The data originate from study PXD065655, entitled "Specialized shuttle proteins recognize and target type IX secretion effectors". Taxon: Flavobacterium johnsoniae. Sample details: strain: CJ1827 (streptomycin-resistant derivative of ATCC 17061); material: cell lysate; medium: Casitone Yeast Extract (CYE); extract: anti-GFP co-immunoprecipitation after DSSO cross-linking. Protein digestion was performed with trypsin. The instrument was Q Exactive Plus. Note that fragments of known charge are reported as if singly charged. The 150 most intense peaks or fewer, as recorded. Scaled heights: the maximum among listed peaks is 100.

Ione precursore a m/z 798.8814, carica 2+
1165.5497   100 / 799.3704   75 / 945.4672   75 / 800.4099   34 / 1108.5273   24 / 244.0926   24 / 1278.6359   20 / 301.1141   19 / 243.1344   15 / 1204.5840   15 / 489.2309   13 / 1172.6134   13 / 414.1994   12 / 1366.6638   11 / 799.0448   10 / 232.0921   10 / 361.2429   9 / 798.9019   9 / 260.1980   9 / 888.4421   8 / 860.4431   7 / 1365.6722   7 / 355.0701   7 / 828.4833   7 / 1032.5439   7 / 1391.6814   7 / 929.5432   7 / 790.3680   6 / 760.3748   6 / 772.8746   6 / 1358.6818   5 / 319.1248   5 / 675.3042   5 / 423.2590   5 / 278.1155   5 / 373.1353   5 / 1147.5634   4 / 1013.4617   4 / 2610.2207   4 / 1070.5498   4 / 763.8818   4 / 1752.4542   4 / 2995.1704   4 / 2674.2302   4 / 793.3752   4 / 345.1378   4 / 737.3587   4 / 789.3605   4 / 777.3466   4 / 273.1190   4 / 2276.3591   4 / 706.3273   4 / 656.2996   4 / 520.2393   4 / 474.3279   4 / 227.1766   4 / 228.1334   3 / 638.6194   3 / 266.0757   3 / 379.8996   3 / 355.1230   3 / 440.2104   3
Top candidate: [+57.0215]-SSSLGYGGASSYYLK 0.70; or another sequence or form 0.30
What each peak is: 260.1980 [y2]; 423.2590 [y3]; 888.4421 [y8]; 945.4672 [y9]; 1108.5273 [y10]; 1165.5497 [y11]; 1278.6359 [y12]; 1365.6722 [y13]; 232.0921 [b2]; 319.1248 [b3]; 489.2309 [b5]; 301.1141 [b3-H2O]; 414.1994 [b4-H2O]; 790.3680 [precursor-NH3 2+]; 273.1190 [int GGAS]; 278.1155 [int GYG]; 1366.6638 [y13 iso1]